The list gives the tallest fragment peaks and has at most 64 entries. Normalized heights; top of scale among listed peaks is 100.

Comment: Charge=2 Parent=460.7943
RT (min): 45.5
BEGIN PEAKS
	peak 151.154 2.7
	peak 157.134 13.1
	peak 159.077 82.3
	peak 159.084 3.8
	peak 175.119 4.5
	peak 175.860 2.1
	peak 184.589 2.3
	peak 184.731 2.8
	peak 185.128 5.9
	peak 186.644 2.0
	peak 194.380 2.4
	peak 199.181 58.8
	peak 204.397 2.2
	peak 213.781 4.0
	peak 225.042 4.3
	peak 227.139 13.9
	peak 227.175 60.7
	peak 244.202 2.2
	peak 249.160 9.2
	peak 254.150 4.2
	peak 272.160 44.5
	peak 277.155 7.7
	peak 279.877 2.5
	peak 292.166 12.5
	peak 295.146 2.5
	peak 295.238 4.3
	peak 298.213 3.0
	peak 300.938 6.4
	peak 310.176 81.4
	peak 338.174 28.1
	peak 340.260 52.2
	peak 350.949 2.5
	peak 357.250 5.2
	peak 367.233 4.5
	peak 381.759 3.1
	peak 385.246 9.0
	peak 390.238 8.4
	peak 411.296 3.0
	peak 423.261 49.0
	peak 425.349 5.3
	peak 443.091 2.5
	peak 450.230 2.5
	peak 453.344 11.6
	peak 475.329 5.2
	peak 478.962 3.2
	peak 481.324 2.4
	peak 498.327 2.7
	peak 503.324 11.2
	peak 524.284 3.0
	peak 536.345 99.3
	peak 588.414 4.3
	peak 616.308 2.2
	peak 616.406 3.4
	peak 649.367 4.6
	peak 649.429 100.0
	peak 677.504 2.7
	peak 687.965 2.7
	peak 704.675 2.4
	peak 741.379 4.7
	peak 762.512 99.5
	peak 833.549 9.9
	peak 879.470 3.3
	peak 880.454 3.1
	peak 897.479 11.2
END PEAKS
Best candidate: SALILLYK 99%
Molecular formula: C45H77N9O11
Monoisotopic mass: 919.5743 Da
Matched intensity: 84%
Cleavage: one end was not made by the enzyme
Peak annotations:
310.176: y2
423.261: y3
536.345: y4
649.429: y5
762.512: y6
381.759: y6++
833.549: y7
159.077: b2
272.160: b3
385.246: b4
498.327: b5
292.166: y2-H2O
254.150: b3-H2O
367.233: b4-H2O
357.250: a4
157.134: internal-AL-CO
185.128: internal-AL
199.181: internal-LI-CO
227.175: internal-LI
249.160: internal-LY-CO
277.155: internal-LY
298.213: internal-ALI
340.260: internal-LIL
390.238: internal-LLY
411.296: internal-ALIL
453.344: internal-LILL
503.324: internal-ILLY

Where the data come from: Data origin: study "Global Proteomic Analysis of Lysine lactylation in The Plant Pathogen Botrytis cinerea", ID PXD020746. Sample conditions: organism: Botrytis cinerea; strain: B05.10; material: mycelium; genotype: wild type; medium: YEPD; extract: anti-lactyllysine enriched tryptic peptides. Proteolysis: trypsin. Instrument: Q Exactive HF; fragmentation: HCD.